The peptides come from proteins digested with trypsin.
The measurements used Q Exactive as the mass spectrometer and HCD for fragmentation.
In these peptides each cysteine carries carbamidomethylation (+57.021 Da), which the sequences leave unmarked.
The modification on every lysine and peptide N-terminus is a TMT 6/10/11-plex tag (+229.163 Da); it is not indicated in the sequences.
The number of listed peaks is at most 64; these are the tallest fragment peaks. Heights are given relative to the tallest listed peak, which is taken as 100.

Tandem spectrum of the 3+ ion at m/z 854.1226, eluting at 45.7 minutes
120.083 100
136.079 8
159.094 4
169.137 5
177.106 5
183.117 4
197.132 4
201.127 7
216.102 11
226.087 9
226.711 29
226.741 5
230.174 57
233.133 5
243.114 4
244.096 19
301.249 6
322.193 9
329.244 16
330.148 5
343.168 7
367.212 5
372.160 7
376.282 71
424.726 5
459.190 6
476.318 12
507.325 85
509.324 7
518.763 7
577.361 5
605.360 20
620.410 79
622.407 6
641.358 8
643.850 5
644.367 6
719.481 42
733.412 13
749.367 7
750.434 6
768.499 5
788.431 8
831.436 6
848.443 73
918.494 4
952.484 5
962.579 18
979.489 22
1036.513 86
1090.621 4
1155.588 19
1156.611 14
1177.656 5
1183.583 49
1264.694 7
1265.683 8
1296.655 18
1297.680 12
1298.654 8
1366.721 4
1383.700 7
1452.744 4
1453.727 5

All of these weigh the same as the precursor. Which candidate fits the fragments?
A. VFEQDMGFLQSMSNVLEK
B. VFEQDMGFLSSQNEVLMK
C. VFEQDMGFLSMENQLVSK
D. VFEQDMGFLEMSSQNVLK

B, that is, VFEQDMGFLSSQNEVLMK. A count of matched b and y ions gives 11 for A, 18 for B, 13 for C and 11 for D.

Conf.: 0.99
Fragment matches: 120.08 [Imm-F], 1036.51 [b7], 507.33 [y2], 620.41 [y3], 848.44 [b5], 376.28 [y1], 230.17 [cleaved tag], 1183.58 [b8], 719.48 [y4], 979.49 [b6], 605.36 [b3], 1155.59 [a8], 244.10 [internal QD], 1296.66 [b9], 962.58 [y6], 329.24 [b1], 1156.61 [a8 iso1], 733.41 [b4], 1297.68 [b9 iso1], 476.32 [b2], 216.10 [internal SQ], 1265.68 [y9 iso1], 201.13 [internal LS], 343.17 [internal NEV], 372.16 [internal QNE], 1264.69 [y9], 1383.70 [b10], 459.19 [internal SQNE], 301.25 [a1], 577.36 [a3], 330.15 [internal SQN], 1453.73 [b11-NH3], 1177.66 [y8], 243.11 [internal QN], 183.12 [internal LS-H2O], 1452.74 [b11-H2O], 1090.62 [y7]